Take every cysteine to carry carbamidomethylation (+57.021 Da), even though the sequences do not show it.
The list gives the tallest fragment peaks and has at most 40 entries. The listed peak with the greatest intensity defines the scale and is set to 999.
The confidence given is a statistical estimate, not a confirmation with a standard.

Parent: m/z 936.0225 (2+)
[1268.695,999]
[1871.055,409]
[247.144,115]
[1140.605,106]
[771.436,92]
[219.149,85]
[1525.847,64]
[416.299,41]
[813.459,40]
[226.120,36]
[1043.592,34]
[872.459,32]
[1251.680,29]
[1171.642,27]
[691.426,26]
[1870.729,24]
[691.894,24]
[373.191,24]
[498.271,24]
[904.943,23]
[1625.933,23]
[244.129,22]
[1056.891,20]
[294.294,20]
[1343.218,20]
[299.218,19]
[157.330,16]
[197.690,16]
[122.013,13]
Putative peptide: VFVGSLPQGSKPEELRK 90%
Molecular formula: C84H139N23O25 | Monoisotopic mass: 1870.0312 Da | Precursor mass error: -0.4 ppm | Cleavages seen: 7 of 16 | Neutral mass: 1870.030 Da
Fragment assignments: 1268.695: y11 | 247.144: b2 | 771.436: y6 | 219.149: a2 | 1525.847: y14 | 416.299: y3 | 226.120: PQ internal | 1043.592: y9 | 1251.680: y11-NH3 | 1171.642: y10 | 498.271: PQGSK internal | 244.129: VGS internal

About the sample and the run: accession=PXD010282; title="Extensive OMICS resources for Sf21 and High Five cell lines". Organisms in this study: Spodoptera frugiperda and Trichoplusia ni. Sample conditions: strain: High Five; material: cells; extract: tryptic peptides, high pH reversed-phase prefractionated; method: MaxQuant Andromeda peak list, HCD FTMS. Proteolysis: trypsin. Fragment m/z values are singly charged equivalents where a charge could be assigned, and as recorded otherwise.